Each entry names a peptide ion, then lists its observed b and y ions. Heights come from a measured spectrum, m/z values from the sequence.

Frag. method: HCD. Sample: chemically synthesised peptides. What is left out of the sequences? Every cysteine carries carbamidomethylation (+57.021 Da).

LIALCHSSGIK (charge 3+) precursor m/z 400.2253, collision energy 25
147.113; 0.080 (y1),
227.175; 0.120 (b2),
298.213; 0.020 (b3),
314.674; 0.010 (y6^2+),
394.690; 0.240 (y7^2+),
404.250; 0.030 (y4),
451.232; 0.170 (y8^2+),
486.750; 1.000 (y9^2+),
491.282; 0.080 (y5),
543.292; 0.220 (y10^2+),
628.341; 0.150 (y6),
788.372; 0.210 (y7),
901.456; 0.040 (y8),
939.472; 0.020 (b9),
972.493; 0.010 (y9)

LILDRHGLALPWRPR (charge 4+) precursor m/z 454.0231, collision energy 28
227.175; 0.040 (b2),
356.206; 0.020 (y5^2+),
448.267; 0.020 (y7^2+),
453.602; 0.060 (y11^3+),
491.944; 0.070 (y12^3+),
529.639; 1.000 (y13^3+),
533.319; 0.030 (y9^2+),
567.334; 0.280 (y14^3+),
601.849; 0.010 (y10^2+),
711.405; 0.020 (y5)

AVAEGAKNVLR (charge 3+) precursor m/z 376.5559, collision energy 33
171.113; 0.360 (b2),
175.119; 0.510 (y1),
242.150; 0.020 (b3),
288.203; 0.190 (y2),
315.208; 0.180 (y5^2+),
350.727; 0.100 (y6^2+),
379.238; 0.540 (y7^2+),
387.271; 0.320 (y3),
443.759; 0.240 (y8^2+),
479.277; 0.590 (y9^2+),
501.314; 0.960 (y4),
528.812; 0.050 (y10^2+),
629.409; 0.510 (y5),
700.446; 0.170 (y6),
757.468; 1.000 (y7),
886.510; 0.170 (y8),
957.548; 0.040 (y9)

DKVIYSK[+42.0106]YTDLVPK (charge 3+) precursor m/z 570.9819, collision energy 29
147.113; 0.110 (y1),
244.166; 1.000 (y2),
343.198; 0.100 (b3),
343.234; 0.070 (y3),
456.282; 0.190 (b4),
503.284; 0.050 (y8^2+),
520.277; 0.030 (b8^2+),
546.800; 0.030 (y9^2+),
571.345; 0.140 (y5),
619.345; 0.210 (b5),
628.332; 0.060 (y10^2+),
672.393; 0.430 (y6),
706.377; 0.130 (b6),
835.456; 0.430 (y7),
876.483; 0.170 (b7),
1005.562; 0.030 (y8),
1039.546; 0.030 (b8),
1092.594; 0.040 (y9),
1255.620; 0.060 (b10),
1368.705; 0.020 (b11)

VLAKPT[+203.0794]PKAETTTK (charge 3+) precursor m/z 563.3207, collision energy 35
147.113; 0.150 (y1),
213.160; 1.000 (b2),
248.160; 0.200 (y2),
284.197; 0.280 (b3),
349.208; 0.140 (y3),
412.292; 0.070 (b4),
438.245; 0.190 (y8^2+),
450.256; 0.200 (y4),
509.345; 0.040 (b5),
579.298; 0.130 (y5),
650.336; 0.360 (y6),
778.430; 0.060 (y7),
875.483; 0.700 (y8),
1238.699; 0.020 (b10)

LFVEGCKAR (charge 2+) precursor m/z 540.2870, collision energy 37
175.119; 0.230 (y1),
246.156; 0.050 (y2),
261.160; 0.540 (b2),
296.155; 0.050 (y5^2+),
360.228; 0.030 (b3),
360.677; 0.090 (y6^2+),
374.251; 0.050 (y3),
410.211; 0.160 (y7^2+),
483.745; 0.100 (y8^2+),
534.282; 0.060 (y4),
591.303; 0.710 (y5),
720.346; 0.920 (y6),
819.414; 1.000 (y7),
966.483; 0.170 (y8)

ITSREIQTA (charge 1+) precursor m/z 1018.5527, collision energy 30
215.139; 0.216 (b2),
319.161; 0.137 (y3),
432.245; 0.137 (y4),
458.272; 1.000 (b4),
587.315; 0.784 (b5),
700.399; 0.549 (b6),
717.389; 0.157 (y6),
804.421; 0.177 (y7),
828.457; 0.451 (b7),
929.505; 0.765 (b8)

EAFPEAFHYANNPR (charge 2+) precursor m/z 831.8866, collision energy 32
175.119; 0.040 (y1),
201.087; 0.310 (b2),
272.172; 0.120 (y2),
348.155; 0.050 (b3),
386.215; 0.040 (y3),
436.212; 0.130 (y7^2+),
445.208; 0.100 (b4),
500.258; 0.080 (y4),
509.746; 0.050 (y8^2+),
545.265; 0.140 (y9^2+),
571.295; 0.230 (y5),
574.251; 0.020 (b5),
582.261; 0.080 (b10^2+),
609.786; 0.050 (y10^2+),
645.288; 0.040 (b6),
658.313; 1.000 (y11^2+),
731.847; 0.210 (y12^2+),
734.358; 0.440 (y6),
767.365; 0.040 (y13^2+),
792.356; 0.020 (b7),
871.417; 0.550 (y7),
929.415; 0.040 (b8),
1018.485; 0.310 (y8),
1089.522; 0.210 (y9),
1218.565; 0.140 (y10),
1315.618; 0.570 (y11),
1462.686; 0.010 (y12)

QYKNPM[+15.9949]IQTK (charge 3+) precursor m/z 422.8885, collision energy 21
147.113; 0.047 (y1),
248.160; 0.047 (y2),
367.199; 1.000 (y6^2+),
376.219; 0.070 (y3),
488.268; 0.233 (y8^2+),
489.303; 0.233 (y4),
534.267; 0.023 (b4),
569.800; 0.116 (y9^2+),
636.339; 0.047 (y5),
733.391; 0.047 (y6),
847.434; 0.023 (y7)